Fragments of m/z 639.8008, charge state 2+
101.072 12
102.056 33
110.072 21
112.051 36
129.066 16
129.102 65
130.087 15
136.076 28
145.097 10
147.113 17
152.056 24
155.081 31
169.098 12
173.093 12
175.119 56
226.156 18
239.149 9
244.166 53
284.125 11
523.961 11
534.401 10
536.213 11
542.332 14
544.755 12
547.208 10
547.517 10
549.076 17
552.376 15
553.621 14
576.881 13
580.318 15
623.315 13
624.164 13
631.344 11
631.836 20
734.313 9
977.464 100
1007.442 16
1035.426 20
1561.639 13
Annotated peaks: 147.11 [y1+ +K] | 244.17 [y2+ +P] | 977.46 [y10+] | 173.09 [b2+ +AT] | 1035.43 [b11+] | 129.10 [y1-H2O+] | 130.09 [y1-NH3+] | 226.16 [y2-H2O+] | 544.76 [y11-H2O++] | 155.08 [b2-H2O+] | 284.13 [b3-H2O+] | 145.10 [a2+] | 1007.44 [a11+] | 101.07 [Imm-Q] | 102.06 [Imm-E]
ID: ATEPAADTGAQPK + a sodium ion in place of a proton (+21.982 Da) (site open), probability 40%
Measured neutral mass: 1277.587 Da

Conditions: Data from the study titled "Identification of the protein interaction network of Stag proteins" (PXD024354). The sample originates from Homo sapiens. The protease here was trypsin. The measurements were made on Q Exactive. Note that fragments of known charge are reported as if singly charged.